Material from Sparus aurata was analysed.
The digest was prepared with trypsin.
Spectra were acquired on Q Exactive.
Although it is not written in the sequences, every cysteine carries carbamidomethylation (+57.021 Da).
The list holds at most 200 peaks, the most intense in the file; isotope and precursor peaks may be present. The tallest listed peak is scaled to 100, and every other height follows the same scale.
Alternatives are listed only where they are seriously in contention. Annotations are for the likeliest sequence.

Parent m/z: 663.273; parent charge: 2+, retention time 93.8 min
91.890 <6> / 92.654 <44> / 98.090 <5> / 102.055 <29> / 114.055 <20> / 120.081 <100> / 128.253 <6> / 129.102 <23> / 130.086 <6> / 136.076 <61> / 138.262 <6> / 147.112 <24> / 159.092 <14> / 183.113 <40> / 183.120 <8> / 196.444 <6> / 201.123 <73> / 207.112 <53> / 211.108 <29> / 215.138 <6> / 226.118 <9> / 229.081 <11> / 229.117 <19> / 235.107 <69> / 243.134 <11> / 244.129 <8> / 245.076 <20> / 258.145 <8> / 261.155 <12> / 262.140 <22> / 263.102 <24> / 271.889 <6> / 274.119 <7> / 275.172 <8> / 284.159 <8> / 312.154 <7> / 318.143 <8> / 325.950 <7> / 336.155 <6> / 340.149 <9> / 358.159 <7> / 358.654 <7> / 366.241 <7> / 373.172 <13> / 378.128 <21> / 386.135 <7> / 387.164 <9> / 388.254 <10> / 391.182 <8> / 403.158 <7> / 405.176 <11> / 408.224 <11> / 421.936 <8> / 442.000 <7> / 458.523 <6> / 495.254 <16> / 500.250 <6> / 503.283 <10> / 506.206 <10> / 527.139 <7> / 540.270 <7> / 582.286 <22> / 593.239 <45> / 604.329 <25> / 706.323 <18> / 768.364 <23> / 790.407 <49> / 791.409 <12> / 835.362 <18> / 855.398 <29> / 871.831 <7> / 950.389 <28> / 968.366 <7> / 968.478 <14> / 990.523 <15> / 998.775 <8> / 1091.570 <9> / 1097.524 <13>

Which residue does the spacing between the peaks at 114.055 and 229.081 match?
The residue matching the gap of 115.026 is aspartate (D), residue mass 115.027.

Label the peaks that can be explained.
102.055 imm E
114.055 b1
120.081 imm F
129.102 y1-H2O
130.086 y1-NH3
147.112 y1
229.081 b2
244.129 y2-H2O
262.140 y2
373.172 y3-H2O
378.128 int. DFD
391.182 y3
506.206 y4
593.239 y5
706.323 y6
835.362 y7
950.389 y8

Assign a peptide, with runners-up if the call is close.
[+42.0106]-ADFDELSDEDK (99%)
Likely co-fragmented peptide: EVELSWSSFNK, 2+, precursor 663.32. Ions: b2 229.117, y2 261.155, b3 358.159, y3 408.224, y4 495.254, y5 582.286, y6 768.364, y7 855.398, y8 968.478, y9 1097.524